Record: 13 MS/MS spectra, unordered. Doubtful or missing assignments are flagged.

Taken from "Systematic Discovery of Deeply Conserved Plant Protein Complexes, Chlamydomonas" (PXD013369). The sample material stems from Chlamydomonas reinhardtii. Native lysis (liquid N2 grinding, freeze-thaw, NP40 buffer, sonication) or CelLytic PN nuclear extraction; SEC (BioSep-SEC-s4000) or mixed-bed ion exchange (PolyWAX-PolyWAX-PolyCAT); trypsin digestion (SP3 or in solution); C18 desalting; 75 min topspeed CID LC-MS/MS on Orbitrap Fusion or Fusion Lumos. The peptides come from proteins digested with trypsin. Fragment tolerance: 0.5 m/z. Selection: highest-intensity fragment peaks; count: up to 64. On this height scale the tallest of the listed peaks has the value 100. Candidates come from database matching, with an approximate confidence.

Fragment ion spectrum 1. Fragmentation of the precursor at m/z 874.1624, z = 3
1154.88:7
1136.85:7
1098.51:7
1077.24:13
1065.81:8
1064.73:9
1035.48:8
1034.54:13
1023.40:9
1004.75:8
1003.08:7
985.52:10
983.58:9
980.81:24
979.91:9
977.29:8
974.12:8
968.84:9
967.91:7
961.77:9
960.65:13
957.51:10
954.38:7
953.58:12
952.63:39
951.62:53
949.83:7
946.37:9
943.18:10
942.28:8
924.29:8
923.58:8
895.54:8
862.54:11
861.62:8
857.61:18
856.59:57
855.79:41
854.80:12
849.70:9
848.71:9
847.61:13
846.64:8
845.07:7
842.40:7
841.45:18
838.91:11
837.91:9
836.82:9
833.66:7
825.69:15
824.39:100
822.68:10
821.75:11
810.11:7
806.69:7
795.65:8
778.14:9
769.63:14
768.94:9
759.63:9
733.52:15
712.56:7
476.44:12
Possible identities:
- QLTNLDRVTILSEALPYLQKFR via the M+2 peak (0.35)
Identified fragments:
* 476.44 = y7 2+
* 778.14 = b14 2+
* 824.39 = b7-NH3
* 825.69 = b15-H2O 2+
* 841.45 = b7
* 842.40 = b7 M+1
* 923.58 = b8-NH3
* 951.62 = y7
* 952.63 = y7 M+1
* 967.91 = y16 2+
* 1064.73 = y8
* 1136.85 = b10-H2O
* 1154.88 = b10

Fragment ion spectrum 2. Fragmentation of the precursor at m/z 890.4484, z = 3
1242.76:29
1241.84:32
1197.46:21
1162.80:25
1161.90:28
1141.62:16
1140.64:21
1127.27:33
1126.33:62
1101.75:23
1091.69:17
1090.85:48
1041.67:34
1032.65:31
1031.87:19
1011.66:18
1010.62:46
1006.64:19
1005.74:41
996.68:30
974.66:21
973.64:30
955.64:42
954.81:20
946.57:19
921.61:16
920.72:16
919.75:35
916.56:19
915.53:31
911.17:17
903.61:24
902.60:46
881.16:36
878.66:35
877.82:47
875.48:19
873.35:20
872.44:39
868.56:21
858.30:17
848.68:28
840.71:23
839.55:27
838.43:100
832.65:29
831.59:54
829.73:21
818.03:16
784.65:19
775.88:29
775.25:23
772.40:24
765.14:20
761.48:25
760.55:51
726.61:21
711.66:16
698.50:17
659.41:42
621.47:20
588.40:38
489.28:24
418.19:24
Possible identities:
- GEDKGAAGAASPGAPSAATGAAAATAVAAATR via the M+1 peak (0.99)
Calculated mass: 2667.3212 Da | Bond coverage: 15 of 31 | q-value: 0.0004 | Taxon: Chlamydomonas reinhardtii
Identified fragments:
* 418.19 = y4
* 489.28 = y5
* 588.40 = y6
* 659.41 = y7
* 698.50 = b17 2+
* 760.55 = y8
* 761.48 = y8 M+1
* 765.14 = y18 2+
* 784.65 = b19 2+
* 831.59 = y9
* 832.65 = y9 M+1
* 848.68 = b21 2+
* 877.82 = y21 2+
* 902.60 = y10
* 903.61 = y10 M+1
* 915.53 = b11
* 916.56 = b11 M+1
* 919.75 = b23 2+
* 973.64 = y11
* 974.66 = y11 M+1
* 996.68 = b25-H2O 2+
* 1005.74 = b25 2+
* 1090.85 = b27 2+
* 1101.75 = y13
* 1126.33 = b28 2+
* 1140.64 = b14
* 1141.62 = b14 M+1
* 1161.90 = b29 2+
* 1197.46 = b30 2+
* 1241.84 = y30 2+

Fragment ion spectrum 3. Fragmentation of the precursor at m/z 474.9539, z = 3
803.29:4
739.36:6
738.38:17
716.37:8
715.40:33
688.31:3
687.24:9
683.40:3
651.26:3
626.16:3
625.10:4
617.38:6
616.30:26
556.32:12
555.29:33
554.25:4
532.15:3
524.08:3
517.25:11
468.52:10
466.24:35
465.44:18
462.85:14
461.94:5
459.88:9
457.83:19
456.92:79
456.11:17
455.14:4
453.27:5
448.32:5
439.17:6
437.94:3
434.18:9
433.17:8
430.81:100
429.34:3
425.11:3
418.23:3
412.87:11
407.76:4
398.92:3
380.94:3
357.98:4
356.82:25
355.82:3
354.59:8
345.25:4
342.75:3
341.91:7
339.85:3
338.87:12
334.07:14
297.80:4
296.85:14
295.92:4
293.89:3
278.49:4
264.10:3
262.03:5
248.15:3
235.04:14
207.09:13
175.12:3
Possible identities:
- RGPGGEALKPLLGR via the M+2 peak (0.99)
Calculated mass: 1419.8310 Da | Bond coverage: 6 of 13 | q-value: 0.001 | Taxon: Chlamydomonas reinhardtii
Identified fragments:
* 175.12 = y1
* 345.25 = y3
* 434.18 = y8 2+ or b9 2+
* 468.52 = parent-H2O 3+
* 554.25 = b6
* 555.29 = y5
* 556.32 = y5 M+1
* 625.10 = b7
* 683.40 = y6
* 738.38 = b8
* 739.36 = b8 M+1

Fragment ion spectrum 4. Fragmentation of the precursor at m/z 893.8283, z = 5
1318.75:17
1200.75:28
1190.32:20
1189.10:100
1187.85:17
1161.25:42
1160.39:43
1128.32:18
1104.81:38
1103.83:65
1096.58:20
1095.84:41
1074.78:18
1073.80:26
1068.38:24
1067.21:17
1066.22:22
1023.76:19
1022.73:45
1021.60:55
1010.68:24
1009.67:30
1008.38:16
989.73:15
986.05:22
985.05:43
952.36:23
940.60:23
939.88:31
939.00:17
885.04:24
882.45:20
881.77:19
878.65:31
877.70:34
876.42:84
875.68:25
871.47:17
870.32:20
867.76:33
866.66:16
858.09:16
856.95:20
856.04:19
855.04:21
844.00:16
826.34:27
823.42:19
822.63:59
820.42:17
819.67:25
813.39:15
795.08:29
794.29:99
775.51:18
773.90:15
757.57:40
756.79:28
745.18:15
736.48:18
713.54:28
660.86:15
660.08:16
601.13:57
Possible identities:
- RWDVETGALLQEQQVHEDAIQDMQMSPDETHVITASLDK via the M+1 peak (0.60)
Identified fragments:
* 713.54 = y13 2+
* 822.63 = y15 2+
* 826.34 = b7-H2O
* 877.70 = b15 2+
* 985.05 = b25 3+
* 1009.67 = y18 2+
* 1073.80 = y19 2+
* 1103.83 = b19 2+
* 1160.39 = b20 2+

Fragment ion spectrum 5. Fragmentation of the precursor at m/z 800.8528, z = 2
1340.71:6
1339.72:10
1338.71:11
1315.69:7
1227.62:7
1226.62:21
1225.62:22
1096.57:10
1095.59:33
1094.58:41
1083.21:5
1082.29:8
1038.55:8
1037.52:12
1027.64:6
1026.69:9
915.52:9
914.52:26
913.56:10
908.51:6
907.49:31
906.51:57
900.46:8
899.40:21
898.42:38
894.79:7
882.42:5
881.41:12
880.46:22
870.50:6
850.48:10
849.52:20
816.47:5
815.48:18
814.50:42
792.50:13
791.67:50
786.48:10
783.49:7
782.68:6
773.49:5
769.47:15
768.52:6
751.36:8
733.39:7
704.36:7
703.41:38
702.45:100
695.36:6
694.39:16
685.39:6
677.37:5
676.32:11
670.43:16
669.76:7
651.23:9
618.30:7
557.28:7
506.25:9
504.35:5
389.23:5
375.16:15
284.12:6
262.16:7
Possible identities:
- TC[Carbamidomethyl]IMGMGFPTDNQK via the M+1 peak (0.99)
Calculated mass: 1598.6891 Da | Bond coverage: 9 of 13 | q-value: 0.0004 | Taxon: Chlamydomonas reinhardtii
Identified fragments:
* 262.16 = b2
* 375.16 = b3
* 389.23 = y3
* 504.35 = y4
* 506.25 = b4
* 676.32 = b6-H2O
* 685.39 = y6-NH3
* 694.39 = b6
* 695.36 = b6 M+1
* 702.45 = y6
* 703.41 = y6 M+1
* 733.39 = b7-H2O
* 751.36 = b7
* 791.67 = parent-H2O 2+
* 849.52 = y7
* 850.48 = y7 M+1
* 870.50 = a8
* 880.46 = b8-H2O
* 881.41 = b8-H2O M+1
* 898.42 = b8
* 899.40 = b8 M+1
* 906.51 = y8
* 907.49 = y8 M+1
* 1037.52 = y9
* 1038.55 = y9 M+1
* 1094.58 = y10
* 1095.59 = y10 M+1
* 1096.57 = b10
* 1225.62 = y11
* 1226.62 = y11 M+1
* 1338.71 = y12
* 1339.72 = y12 M+1

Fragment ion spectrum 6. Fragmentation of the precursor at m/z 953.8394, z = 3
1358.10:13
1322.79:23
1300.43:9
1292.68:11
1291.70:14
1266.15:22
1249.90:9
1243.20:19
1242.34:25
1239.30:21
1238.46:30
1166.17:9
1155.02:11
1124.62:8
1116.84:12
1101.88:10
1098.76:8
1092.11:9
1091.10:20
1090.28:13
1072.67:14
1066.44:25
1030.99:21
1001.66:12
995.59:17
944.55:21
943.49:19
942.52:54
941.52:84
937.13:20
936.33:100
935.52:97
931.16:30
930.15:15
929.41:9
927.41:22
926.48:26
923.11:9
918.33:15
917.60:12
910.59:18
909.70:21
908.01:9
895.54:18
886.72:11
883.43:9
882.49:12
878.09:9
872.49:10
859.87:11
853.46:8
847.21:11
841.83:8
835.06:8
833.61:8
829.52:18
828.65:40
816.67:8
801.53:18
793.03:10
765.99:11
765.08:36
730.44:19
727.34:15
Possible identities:
- VSPVPPGTQLPIEMSINGVPAVAAC[Carbamidomethyl]PQK via the M+2 peak (0.25)
Identified fragments:
* 909.70 = b18 2+
* 941.52 = y9
* 942.52 = y9 M+1
* 1238.46 = y24 2+

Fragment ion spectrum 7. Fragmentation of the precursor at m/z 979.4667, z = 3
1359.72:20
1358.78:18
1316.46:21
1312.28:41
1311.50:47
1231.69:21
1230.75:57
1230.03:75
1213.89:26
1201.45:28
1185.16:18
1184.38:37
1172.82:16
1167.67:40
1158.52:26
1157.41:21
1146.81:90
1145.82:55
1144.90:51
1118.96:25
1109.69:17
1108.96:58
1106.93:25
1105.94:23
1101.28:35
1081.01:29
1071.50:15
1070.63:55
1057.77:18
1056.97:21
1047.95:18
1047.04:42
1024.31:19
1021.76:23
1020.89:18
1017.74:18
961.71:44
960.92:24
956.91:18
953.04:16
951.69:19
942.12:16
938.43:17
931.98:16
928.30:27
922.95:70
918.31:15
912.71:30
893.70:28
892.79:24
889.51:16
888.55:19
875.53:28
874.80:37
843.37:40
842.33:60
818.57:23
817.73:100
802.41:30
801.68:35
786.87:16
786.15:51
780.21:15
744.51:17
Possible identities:
- SLIYGLSC[Carbamidomethyl]EYFSRPMLEPQC[Carbamidomethyl]AAWR via the M+2 peak (0.95)
- SLIYGLSC[Carbamidomethyl]EYFSRPMLEPQ[Deamidated]C[Carbamidomethyl]AAWR via the M+1 peak (0.05)
Calculated mass: 2933.3663 Da | Bond coverage: 7 of 23 | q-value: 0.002 | Taxon: Chlamydomonas reinhardtii
Identified fragments (top candidate):
* 801.68 = y13 2+
* 874.80 = y14 2+ or y21 3+
* 888.55 = y7
* 1020.89 = y16 2+
* 1024.31 = b17 2+
* 1101.28 = y17 2+
* 1144.90 = y18 2+
* 1230.03 = y20 2+
* 1311.50 = y21 2+
* 1358.78 = y11 or y22-H2O 2+

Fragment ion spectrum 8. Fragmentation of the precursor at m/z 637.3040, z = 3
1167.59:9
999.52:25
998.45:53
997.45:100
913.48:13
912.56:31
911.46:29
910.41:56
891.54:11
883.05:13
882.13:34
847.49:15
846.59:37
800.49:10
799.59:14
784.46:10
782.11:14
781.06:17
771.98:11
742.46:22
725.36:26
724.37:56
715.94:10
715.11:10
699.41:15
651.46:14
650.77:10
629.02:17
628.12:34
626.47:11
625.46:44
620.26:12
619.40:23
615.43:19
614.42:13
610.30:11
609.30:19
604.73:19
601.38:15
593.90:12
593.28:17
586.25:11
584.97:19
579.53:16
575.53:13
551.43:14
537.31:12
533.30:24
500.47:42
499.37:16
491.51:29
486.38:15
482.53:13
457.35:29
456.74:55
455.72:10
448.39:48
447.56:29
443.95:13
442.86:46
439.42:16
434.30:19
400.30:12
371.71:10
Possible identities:
- KRAEEQGLSWDEMMAK via the M+1 peak (0.99)
Calculated mass: 1907.8870 Da | Bond coverage: 10 of 15 | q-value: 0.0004 | Taxon: Chlamydomonas reinhardtii
Identified fragments:
* 371.71 = b6 2+
* 400.30 = b7 2+
* 455.72 = y7 2+
* 456.74 = b8 2+
* 499.37 = y8 2+
* 500.47 = b9 2+
* 593.28 = b10 2+
* 609.30 = y5
* 614.42 = b5
* 650.77 = b11 2+
* 724.37 = y6
* 742.46 = b6
* 771.98 = b13-H2O 2+
* 781.06 = b13 2+
* 846.59 = b14 2+
* 882.13 = b15 2+
* 910.41 = y7
* 911.46 = y7 M+1
* 912.56 = b8
* 913.48 = b8 M+1
* 997.45 = y8
* 998.45 = y8 M+1
* 1167.59 = y10

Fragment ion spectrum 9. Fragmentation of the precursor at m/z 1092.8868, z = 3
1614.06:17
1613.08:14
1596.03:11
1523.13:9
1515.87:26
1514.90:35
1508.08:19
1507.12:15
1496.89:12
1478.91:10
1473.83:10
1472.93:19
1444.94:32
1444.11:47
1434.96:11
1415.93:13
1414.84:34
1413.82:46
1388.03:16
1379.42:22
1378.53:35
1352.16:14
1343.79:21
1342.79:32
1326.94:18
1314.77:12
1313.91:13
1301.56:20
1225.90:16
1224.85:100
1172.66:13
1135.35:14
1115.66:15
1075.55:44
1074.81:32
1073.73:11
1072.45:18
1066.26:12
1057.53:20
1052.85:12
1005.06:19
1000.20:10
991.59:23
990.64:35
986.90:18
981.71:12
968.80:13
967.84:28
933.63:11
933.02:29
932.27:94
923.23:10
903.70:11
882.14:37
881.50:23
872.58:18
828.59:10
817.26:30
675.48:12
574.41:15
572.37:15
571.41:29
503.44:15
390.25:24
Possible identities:
- SLDPSSGLASSLGGLATPMGGAASTVSDLTAIGTGR via the M+1 peak (0.90)
Calculated mass: 3274.6351 Da | Bond coverage: 14 of 35 | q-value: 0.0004 | Taxon: Chlamydomonas reinhardtii
Identified fragments:
* 390.25 = y4
* 503.44 = y5
* 574.41 = y6
* 675.48 = y7
* 828.59 = b9
* 881.50 = y19 2+
* 903.70 = y9
* 923.23 = y20-H2O 2+
* 932.27 = y20 2+
* 967.84 = y21 2+
* 990.64 = y10
* 991.59 = y10 M+1
* 1000.20 = b23 2+
* 1052.85 = y23 2+
* 1115.66 = b12
* 1172.66 = b13
* 1224.85 = y27 2+
* 1301.56 = b29 2+
* 1342.79 = b15
* 1343.79 = b15 M+1
* 1378.53 = b31-H2O 2+
* 1413.82 = b16
* 1414.84 = b16 M+1
* 1434.96 = b32-H2O 2+
* 1444.11 = b32 2+
* 1496.89 = b17-H2O
* 1514.90 = b17
* 1523.13 = b34 2+

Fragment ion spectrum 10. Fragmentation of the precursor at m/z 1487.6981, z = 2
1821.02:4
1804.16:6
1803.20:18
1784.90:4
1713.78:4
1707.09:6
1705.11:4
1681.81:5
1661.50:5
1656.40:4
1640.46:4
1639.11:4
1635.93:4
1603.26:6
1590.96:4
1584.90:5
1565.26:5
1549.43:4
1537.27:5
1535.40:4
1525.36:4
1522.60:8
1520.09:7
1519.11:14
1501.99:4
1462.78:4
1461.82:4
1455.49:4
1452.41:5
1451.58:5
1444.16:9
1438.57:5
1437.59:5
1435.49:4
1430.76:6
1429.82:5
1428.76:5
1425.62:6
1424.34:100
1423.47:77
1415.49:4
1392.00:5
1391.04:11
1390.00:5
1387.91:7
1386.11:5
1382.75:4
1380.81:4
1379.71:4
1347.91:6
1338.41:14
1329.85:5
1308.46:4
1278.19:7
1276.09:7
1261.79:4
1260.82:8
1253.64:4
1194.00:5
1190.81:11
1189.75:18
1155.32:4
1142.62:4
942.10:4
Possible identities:
- GLQPADLTQDDDDAEEAPDTAVLLASFR via the M+1 peak (0.60)
Identified fragments:
* 1189.75 = y11
* 1190.81 = y11 M+1
* 1260.82 = y12
* 1261.79 = y12 M+1
* 1338.41 = y25 2+
* 1390.00 = y13
* 1501.99 = y14-NH3
* 1519.11 = y14
* 1520.09 = y14 M+1
* 1584.90 = b15
* 1705.11 = y16
* 1713.78 = b16
* 1784.90 = b17

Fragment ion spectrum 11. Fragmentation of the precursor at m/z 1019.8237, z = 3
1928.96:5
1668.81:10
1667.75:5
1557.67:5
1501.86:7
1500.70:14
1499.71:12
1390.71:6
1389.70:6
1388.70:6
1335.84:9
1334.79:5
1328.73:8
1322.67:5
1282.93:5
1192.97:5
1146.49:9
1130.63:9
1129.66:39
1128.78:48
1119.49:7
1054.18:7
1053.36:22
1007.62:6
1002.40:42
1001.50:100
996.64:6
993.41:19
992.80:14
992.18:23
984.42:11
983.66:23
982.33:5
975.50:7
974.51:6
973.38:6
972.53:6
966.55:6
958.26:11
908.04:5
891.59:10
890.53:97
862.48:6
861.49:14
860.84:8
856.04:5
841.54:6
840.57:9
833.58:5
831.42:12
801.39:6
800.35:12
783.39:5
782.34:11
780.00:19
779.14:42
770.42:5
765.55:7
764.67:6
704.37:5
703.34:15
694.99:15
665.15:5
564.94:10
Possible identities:
- TGTAIDLQPC[Carbamidomethyl]VDEVPAPYPTVQPMNADR via the M+2 peak (0.90)
Calculated mass: 3054.4427 Da | Bond coverage: 6 of 27 | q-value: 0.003 | Taxon: Chlamydomonas reinhardtii
Identified fragments:
* 564.94 = y10 2+
* 694.99 = y12 2+
* 703.34 = y6
* 704.37 = y6 M+1
* 779.14 = y14 2+
* 782.34 = b8-H2O
* 800.35 = b8
* 801.39 = b8 M+1
* 831.42 = y7
* 1119.49 = y20-H2O 2+
* 1128.78 = y20 2+
* 1388.70 = y12
* 1499.71 = b14
* 1667.75 = b16

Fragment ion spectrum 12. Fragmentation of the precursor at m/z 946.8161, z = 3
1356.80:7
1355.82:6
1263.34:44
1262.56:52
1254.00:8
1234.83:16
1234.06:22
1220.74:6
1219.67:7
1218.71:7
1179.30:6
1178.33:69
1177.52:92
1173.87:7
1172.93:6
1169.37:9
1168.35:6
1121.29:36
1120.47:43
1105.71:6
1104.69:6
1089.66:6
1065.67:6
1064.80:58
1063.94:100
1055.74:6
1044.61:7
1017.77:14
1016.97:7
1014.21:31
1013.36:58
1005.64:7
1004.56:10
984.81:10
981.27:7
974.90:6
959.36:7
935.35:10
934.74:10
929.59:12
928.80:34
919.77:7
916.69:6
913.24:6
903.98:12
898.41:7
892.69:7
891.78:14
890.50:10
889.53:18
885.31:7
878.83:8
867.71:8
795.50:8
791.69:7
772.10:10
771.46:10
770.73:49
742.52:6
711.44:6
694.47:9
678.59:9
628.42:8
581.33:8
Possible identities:
- AGGQGLNLTGADTVILHDVDFNPQIDR via the M+2 peak (0.50)
- AGGQGLNLTGADTVILHDVDFN[Deamidated]PQIDR via the M+1 peak (0.45)
Taxon: Chlamydomonas reinhardtii
Identified fragments (top candidate):
* 581.33 = b7-NH3
* 628.42 = y5 or b14 2+
* 678.59 = y11 2+
* 694.47 = b8-NH3
* 711.44 = b8
* 742.52 = y6
* 791.69 = y13 2+
* 867.71 = b18 2+
* 889.53 = y7
* 890.50 = y7 M+1
* 891.78 = y15 2+
* 984.81 = y17 2+
* 1004.56 = y8
* 1005.64 = y8 M+1
* 1013.36 = y18 2+
* 1063.94 = y19 2+
* 1120.47 = y20 2+
* 1177.52 = y21 2+
* 1218.71 = y10
* 1219.67 = y10 M+1
* 1234.06 = y22 2+
* 1262.56 = y23 2+
* 1355.82 = y11
* 1356.80 = y11 M+1

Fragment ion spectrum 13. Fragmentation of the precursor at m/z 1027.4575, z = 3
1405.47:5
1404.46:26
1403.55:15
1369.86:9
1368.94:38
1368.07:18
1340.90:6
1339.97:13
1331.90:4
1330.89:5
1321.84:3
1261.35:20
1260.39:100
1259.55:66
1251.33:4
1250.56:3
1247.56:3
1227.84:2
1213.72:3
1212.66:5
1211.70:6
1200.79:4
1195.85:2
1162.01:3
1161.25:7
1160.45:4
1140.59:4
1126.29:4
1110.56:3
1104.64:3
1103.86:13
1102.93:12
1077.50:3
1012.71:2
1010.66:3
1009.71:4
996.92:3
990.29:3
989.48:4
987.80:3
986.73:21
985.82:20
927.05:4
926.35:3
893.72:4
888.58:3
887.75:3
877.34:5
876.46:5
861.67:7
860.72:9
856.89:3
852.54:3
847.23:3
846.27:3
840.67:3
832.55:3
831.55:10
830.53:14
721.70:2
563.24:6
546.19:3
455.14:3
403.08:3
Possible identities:
- NC[Carbamidomethyl]AGC[Carbamidomethyl]PTDYAPVC[Carbamidomethyl]ATGWRPDPVTFPN[Deamidated]R (0.55)
Identified fragments:
* 403.08 = b4
* 546.19 = b5-NH3
* 563.24 = b5
* 876.46 = b8
* 985.82 = y17 2+
* 1102.93 = y19 2+
* 1110.56 = b10
* 1259.55 = y22 2+
* 1339.97 = y23 2+
* 1368.07 = y24 2+
* 1403.55 = y25 2+